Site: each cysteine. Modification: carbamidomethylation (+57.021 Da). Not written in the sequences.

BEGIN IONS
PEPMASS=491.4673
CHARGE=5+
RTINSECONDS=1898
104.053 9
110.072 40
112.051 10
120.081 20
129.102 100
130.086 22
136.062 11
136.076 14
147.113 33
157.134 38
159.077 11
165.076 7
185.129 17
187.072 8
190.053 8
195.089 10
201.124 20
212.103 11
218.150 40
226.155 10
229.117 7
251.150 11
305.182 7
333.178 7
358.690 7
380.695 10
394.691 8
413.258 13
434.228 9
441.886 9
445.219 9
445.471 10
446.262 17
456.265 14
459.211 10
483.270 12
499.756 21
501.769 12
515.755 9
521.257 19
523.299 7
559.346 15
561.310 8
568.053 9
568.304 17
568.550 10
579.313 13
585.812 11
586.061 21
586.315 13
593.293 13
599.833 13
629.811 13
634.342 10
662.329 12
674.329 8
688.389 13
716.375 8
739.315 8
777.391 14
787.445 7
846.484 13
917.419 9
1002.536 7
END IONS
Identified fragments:
| m/z | ion |
|---|---|
| 147.11 | y1+ +K |
| 579.31 | y5+ |
| 716.38 | y6+ +H |
| 358.69 | y6++ |
| 499.76 | y9++ +PNA |
| 662.33 | y12++ +PNN |
| 441.89 | y12+++ |
| 593.29 | y16+++ |
| 185.13 | b2+ +LA |
| 226.16 | b6+++ |
| 129.10 | y1-H2O+ |
| 130.09 | y1-NH3+ |
| 157.13 | a2+ |
| 110.07 | H immonium |
| 120.08 | F immonium |
Assignment: LALKLHPDKNPNNPNAHGDFLK (strong, 90%)
Modified residues: none
Formula: C110H173N33O31
Calculated monoisotopic mass: 2452.2975 Da
Error: +1.1 ppm
Share of listed intensity explained: 39%
Protein: DnaJ homolog subfamily C member 10 (DNAJC10, Q8IXB1)
Position in protein: 58-79
Observed mass: 2452.300 Da
Order not shown by the fragments: L1-A2, L3-H6, P7-N10, P11-N13, P14-A16, G18-L21

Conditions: Derived from Homo sapiens. Proteolytic enzyme: trypsin. Precursor fragmentation: HCD.